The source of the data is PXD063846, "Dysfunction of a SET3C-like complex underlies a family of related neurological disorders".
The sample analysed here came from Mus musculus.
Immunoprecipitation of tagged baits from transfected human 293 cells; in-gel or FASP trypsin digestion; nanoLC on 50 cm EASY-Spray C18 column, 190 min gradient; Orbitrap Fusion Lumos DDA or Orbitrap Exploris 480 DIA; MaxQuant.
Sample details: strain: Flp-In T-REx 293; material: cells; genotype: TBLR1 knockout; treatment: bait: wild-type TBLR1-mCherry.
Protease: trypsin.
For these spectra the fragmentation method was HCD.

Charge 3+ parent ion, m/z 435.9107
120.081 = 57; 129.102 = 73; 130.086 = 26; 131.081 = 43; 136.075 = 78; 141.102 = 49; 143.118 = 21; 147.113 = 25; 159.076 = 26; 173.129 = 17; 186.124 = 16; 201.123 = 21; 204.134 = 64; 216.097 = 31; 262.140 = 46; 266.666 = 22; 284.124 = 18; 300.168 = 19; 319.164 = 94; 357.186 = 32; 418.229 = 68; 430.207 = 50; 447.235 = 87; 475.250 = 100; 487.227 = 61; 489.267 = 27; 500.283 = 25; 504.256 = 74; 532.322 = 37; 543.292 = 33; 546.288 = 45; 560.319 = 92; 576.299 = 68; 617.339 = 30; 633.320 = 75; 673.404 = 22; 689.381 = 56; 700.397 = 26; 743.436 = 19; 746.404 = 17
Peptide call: KGNFILSAGVD(cam)K (prob. 60%) / KGNFILSAGVDK(cam) (prob. 5%) / (cam)-KGNFILSAGVDK (prob. 5%) / none of these (prob. 30%)
The doubt is over which residue is modified.
Ion assignments, assuming the first: 147.113: y1, 319.164: y2, 418.229: y3, 475.250: y4, 546.288: y5, 633.320: y6, 746.404: y7, 186.124: b2, 300.168: b3, 447.235: b4, 560.319: b5, 673.404: b6, 129.102: y1-H2O, 130.086: y1-NH3, 430.207: b4-NH3, 543.292: b5-NH3, 532.322: a5, 131.081: internal SA-CO, 159.076: internal SA, 173.129: internal LS-CO, 201.123: internal LS, 216.097: internal SAG, 120.081: Imm-F